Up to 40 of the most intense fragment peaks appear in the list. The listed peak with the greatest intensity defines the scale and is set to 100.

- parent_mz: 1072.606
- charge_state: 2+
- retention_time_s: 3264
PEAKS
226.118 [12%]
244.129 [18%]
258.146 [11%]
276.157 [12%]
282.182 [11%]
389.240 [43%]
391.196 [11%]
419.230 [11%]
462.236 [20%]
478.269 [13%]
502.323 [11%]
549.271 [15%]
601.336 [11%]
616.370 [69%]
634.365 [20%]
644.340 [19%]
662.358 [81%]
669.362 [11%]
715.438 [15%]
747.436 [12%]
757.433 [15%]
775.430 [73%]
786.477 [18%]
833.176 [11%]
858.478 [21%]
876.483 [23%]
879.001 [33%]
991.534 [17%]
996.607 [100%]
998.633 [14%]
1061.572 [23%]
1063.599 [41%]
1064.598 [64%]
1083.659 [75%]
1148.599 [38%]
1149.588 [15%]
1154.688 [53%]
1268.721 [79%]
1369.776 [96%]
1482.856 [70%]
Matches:
* KDFASILTNASPLAVNLLEK | confident
Modified residues: none; Backbone bonds with an ion: 16 of 19; Protein match: Mitogen-activated protein kinase 12 (MAPK12, P53778); Location: 271-290
Interpreted peaks: 226.118 b2-H2O; 244.129 b2; 258.146 y2-H2O; 276.157 y2; 282.182 int. PLA; 389.240 y3; 391.196 b3; 419.230 int. FASI; 462.236 b4; 502.323 y4; 549.271 b5; 616.370 y5; 644.340 b6-H2O; 662.358 b6; 715.438 y6; 757.433 b7-H2O; 775.430 b7; 786.477 y7; 858.478 b8-H2O; 876.483 b8; 996.607 y9; 1061.572 b10; 1063.599 prec-H2O^2; 1083.659 y10; 1148.599 b11; 1154.688 y11; 1268.721 y12; 1369.776 y13; 1482.856 y14

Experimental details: The sample derives from Homo sapiens. Proteins were subjected to digestion with trypsin. The experiment used HCD for fragmentation.